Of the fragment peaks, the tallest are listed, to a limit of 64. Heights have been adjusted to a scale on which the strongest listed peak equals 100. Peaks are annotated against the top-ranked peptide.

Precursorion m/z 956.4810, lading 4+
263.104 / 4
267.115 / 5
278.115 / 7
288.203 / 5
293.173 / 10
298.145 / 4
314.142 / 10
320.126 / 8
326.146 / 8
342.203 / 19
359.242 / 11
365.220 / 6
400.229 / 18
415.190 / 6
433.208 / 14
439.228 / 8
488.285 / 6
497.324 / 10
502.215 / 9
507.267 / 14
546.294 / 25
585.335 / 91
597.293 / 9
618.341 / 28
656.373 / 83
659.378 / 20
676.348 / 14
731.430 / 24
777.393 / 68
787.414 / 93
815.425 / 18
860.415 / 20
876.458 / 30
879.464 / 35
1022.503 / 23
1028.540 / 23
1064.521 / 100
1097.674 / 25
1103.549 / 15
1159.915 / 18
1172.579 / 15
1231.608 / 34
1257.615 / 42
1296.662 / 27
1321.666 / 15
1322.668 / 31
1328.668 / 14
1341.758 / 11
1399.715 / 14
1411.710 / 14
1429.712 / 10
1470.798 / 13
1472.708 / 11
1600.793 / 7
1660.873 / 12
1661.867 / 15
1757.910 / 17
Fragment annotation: 288.20 -> y2, 359.24 -> y3, 488.29 -> y4, 585.34 -> y5, 293.17 -> y5 2+, 656.37 -> y6, 787.41 -> y7, 1064.52 -> y9, 1321.67 -> y12, 1296.66 -> y24 2+, 342.20 -> b3, 546.29 -> b5, 659.38 -> b6, 1103.55 -> b10, 1231.61 -> b11, 1328.67 -> b12, 263.10 -> int. DF, 278.12 -> int. NY, 320.13 -> int. DFG, 433.21 -> int. IDFG, 502.22 -> int. PDTTS
Ranking:
#1 LIDFGIANQMQPDTTSIVKDSQVGTVNYMAPEAIR (prob. 0.90)
PTMs: none
Elemental formula: C166H268N44O55S2
Calculated monoisotopic mass: 3821.8968 Da
Mass error: -0.5 ppm
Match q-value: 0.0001
Source protein: Dual specificity protein kinase TTK (Ttk, P35761)
Neutral mass: 3821.895 Da
Residues whose order the peaks leave open: L1-D3, F4-G5, A7-M10, D13-V23, G24-V26, N27-Y28, I34-R35
Likely co-fragmented peptide: LFQLNREVDDLEQWIAEREVVAGSHELGQDYEHVTMLQER, charge 5, m/z 957.27; its peaks: 676.35 -> y5, 777.39 -> y6, 876.46 -> y7, 1600.79 -> b13

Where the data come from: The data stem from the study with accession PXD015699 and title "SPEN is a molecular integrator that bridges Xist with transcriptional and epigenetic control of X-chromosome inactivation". Sample organism: Mus musculus. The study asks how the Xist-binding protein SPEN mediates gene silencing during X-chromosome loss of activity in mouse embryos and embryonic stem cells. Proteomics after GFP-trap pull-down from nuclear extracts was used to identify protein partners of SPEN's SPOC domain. Conditions of this sample: material: nuclear extract; extract: GFP-trap immunoprecipitate. The enzyme used for digestion was trypsin. MS instrument: Q Exactive HF-X | fragmentation: HCD.